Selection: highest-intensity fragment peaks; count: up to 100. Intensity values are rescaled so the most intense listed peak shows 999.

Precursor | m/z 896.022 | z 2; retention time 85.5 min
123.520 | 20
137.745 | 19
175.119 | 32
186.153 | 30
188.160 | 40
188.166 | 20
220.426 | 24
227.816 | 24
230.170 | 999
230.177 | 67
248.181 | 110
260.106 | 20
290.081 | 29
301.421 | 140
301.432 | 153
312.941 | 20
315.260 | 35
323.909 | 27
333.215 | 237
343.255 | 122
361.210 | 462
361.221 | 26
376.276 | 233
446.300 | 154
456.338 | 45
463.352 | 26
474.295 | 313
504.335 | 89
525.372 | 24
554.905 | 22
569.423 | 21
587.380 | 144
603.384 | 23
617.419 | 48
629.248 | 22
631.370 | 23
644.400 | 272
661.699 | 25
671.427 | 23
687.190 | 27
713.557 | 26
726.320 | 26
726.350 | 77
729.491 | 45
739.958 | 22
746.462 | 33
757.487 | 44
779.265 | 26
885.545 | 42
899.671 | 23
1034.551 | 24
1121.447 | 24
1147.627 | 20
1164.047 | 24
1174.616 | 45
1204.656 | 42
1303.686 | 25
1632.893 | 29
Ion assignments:
- cleaved tag, 230.170
- internal C[Carbamidomethyl]E, 290.081
- a1, 333.215
- b1, 361.210
- y1, 376.276
- a2, 446.300
- b2, 474.295
- y2, 504.335
- b3, 587.380
- y3, 617.419
- b4, 644.400
- a5, 729.491
- y4, 746.462
- b5, 757.487
- b6, 885.545
- y6, 1034.551
- y7, 1147.627
- b8, 1174.616
- y8, 1204.656
Best hit: [TMT6plex]-MILGIQC[Carbamidomethyl]ELQK[TMT6plex] - 0.99
Modifications: a TMT 6/10/11-plex tag on the N-terminus, carbamidomethylation on C7 and a TMT 6/10/11-plex tag on K11; Calculated monoisotopic mass: 1790.0200 Da; Share of listed intensity explained: 68%; Bond coverage: 10 of 10; Protein match: Teneurin-1 (Tenm1, Q9WTS4); Organism: Mus musculus; Precursor neutral mass: 1790.029 Da; Residues the ladder does not order: none

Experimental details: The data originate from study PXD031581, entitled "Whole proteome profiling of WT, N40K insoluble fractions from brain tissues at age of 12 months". Derived from Mus musculus. Sample conditions: run type: fraction series; material: hippocampus; time: 12 months of age; extract: RIPA-insoluble fraction (8 M urea, 2% SDS); tmt mix: wild type and N40K transgenic; fraction: 32. The peptides result from digestion with trypsin. Setup: Q Exactive HF, HCD.